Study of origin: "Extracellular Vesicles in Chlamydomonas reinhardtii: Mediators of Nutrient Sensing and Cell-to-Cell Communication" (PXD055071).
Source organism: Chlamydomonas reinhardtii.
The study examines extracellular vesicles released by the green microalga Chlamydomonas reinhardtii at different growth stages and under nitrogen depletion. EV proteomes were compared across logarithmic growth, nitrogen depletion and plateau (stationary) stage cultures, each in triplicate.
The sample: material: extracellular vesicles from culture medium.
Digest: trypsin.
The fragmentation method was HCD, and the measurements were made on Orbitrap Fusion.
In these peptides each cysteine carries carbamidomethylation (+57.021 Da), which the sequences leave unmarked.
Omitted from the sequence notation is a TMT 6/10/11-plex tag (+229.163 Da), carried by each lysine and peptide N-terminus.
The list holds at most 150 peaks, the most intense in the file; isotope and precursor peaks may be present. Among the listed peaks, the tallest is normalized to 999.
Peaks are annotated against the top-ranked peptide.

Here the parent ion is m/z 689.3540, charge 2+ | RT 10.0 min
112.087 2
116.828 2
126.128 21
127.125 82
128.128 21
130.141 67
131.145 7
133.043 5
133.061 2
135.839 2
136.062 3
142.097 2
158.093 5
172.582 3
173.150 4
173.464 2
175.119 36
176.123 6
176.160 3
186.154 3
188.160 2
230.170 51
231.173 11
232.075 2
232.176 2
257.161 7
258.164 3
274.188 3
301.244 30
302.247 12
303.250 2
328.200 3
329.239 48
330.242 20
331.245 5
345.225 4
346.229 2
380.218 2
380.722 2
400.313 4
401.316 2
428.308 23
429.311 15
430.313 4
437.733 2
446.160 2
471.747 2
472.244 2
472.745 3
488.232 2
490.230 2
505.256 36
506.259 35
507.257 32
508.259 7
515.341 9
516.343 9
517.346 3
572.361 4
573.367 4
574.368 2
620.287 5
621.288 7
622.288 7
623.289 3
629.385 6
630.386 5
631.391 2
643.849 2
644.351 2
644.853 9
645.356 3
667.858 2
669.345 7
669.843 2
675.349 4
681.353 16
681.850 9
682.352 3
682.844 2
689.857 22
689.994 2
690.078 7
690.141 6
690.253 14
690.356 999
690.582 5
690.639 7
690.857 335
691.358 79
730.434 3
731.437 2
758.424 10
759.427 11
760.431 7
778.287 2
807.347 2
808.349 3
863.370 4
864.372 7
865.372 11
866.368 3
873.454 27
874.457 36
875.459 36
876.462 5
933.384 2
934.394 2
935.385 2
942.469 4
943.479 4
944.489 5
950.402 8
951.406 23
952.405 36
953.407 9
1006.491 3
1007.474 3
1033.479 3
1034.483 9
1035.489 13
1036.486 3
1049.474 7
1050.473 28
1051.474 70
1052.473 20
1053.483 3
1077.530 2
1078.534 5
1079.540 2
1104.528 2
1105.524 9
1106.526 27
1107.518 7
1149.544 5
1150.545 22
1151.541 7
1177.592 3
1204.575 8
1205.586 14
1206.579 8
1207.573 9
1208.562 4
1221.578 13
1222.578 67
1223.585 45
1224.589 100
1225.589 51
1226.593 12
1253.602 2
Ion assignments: 175.119 -> y1, 274.188 -> y2, 345.225 -> y3, 505.256 -> y4, 620.287 -> y5, 863.370 -> y8, 950.402 -> y9, 1049.474 -> y10, 329.239 -> b1, 428.308 -> b2, 515.341 -> b3, 572.361 -> b4, 629.385 -> b5, 758.424 -> b6, 873.454 -> b7, 1033.479 -> b8, 1104.528 -> b9, 158.093 -> y1-17, 257.161 -> y2-17, 328.200 -> y3-17, 488.232 -> y4-17, 933.384 -> y9-17, 301.244 -> a1, 400.313 -> a2, 730.434 -> a6, 112.087 -> Imm-R-17, 133.043 -> Imm-C(cam), 230.170 -> intact tag, 126.128 -> tag reporter, 127.125 -> tag reporter, 128.128 -> tag reporter, 130.141 -> tag reporter, 131.145 -> tag reporter, 176.123 -> y1 isotope, 231.173 -> intact tag isotope, 232.176 -> intact tag 2nd isotope, 258.164 -> y2-17 isotope, 302.247 -> a1 isotope, 303.250 -> a1 2nd isotope, 330.242 -> b1 isotope, 331.245 -> b1 2nd isotope, 346.229 -> y3 isotope, 401.316 -> a2 isotope, 731.437 -> a6 isotope
Putative peptide: VVSGGEDCAVR
Estimated confidence: 0.99
Close rivals: n/a
Formula: C53[13C]4H97N16[15N]O20S | Explained intensity: 20% | Protein's organism: Chlamydomonas reinhardtii | Stretches of unproven order: none